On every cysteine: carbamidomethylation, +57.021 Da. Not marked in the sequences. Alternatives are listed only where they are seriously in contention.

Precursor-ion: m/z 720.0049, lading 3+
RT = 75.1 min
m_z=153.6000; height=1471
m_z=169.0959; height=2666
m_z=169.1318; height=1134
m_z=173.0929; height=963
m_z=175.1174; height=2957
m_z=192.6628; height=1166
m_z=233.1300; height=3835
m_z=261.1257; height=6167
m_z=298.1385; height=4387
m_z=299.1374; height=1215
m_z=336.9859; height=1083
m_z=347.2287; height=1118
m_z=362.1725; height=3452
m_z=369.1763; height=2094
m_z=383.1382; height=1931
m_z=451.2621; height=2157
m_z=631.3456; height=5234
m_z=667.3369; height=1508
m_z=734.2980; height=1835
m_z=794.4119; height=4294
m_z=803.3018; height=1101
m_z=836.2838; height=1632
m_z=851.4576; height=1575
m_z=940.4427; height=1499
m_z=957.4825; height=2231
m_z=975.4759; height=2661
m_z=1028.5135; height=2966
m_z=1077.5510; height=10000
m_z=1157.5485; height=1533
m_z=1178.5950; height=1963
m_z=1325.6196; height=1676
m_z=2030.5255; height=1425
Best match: DTM(+15.99)GELAVPAEAYYGVQTAR - 90%
Modified residues: oxidation on M3
Chemical formula: C93H144N24O33S
Calculated monoisotopic mass: 2157.0048 Da
Protein: Fumarate hydratase class II (fumC, A0A0K2GC26)
Precursor neutral mass: 2156.993 Da
Residues the ladder does not order: D1-A7, P9-A10, G15-A19
Fragment annotation:
- 175.1174: y1 +R
- 631.3456: y6
- 794.4119: y7 +Y
- 957.4825: y8 +Y
- 1028.5135: y9 +A
- 1157.5485: y10 +E
- 1325.6196: y12 +PA
- 734.2980: b7
- 940.4427: y8-NH3
- 298.1385: int. PAE
- 369.1763: int. PAEA

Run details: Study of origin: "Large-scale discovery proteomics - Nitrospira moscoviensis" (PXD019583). The sample was obtained from Nitrospira moscoviensis. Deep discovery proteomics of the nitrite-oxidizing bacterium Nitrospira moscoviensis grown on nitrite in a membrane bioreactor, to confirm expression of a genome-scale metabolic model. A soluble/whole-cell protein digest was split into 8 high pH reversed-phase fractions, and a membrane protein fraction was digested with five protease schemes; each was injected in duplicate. Experimental condition: run type: fraction series; strain: M-1; genome: NZ_CP011801.1; material: cells; medium: NOB mineral salts medium with nitrite; setting: membrane bioreactor, steady state; extract: soluble protein fraction, high pH reversed-phase fractionated; fraction: high pH fraction 4. For digestion, trypsin was used. Instrument of acquisition: Q Exactive.